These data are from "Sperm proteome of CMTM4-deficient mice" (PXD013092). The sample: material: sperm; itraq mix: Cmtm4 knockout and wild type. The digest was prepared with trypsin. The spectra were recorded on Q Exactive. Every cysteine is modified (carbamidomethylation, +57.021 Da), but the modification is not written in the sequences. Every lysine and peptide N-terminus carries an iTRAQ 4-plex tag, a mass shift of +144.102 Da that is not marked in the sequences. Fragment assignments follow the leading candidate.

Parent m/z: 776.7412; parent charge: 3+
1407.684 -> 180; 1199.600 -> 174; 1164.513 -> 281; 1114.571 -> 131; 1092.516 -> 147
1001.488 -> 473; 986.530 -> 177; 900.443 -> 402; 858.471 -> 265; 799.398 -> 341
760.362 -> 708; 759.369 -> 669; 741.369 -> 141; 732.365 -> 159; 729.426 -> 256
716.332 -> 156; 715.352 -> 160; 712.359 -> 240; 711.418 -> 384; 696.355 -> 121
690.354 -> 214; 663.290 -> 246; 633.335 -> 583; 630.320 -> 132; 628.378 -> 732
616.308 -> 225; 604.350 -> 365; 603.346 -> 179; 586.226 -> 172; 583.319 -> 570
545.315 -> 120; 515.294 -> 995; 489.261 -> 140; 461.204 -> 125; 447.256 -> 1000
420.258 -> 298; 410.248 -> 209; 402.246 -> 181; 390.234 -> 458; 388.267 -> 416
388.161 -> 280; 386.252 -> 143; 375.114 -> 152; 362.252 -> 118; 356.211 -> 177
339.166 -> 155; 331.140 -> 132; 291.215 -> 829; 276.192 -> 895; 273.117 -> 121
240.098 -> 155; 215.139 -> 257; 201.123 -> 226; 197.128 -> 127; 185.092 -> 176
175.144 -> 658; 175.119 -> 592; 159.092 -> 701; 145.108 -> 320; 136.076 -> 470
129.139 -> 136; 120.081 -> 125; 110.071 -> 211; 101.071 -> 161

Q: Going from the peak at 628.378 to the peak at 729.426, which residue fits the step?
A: gap=101.048; residue=threonine (T); residue mass=101.048

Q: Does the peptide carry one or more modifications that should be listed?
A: No, none to report.

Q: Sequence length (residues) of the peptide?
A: Length: 17 residues.

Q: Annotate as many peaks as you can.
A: 515.294: b3 | 291.215: y1 | 628.378: b4 | 583.319: y3 | 1001.488: y7 | 136.076: imm Y | 900.443: y6 | 711.418: b5-H2O | 799.398: y5 | 145.108: cleaved tag | 420.258: y2 | 858.471: b6 | 729.426: b5 | 712.359: y4 | 402.246: y2-H2O | 986.530: b7 | 101.071: imm Q | 386.252: b2 | 1114.571: y8

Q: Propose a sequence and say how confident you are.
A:
  IQEITEQLDITTSEYEK - 99%

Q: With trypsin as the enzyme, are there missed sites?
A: No.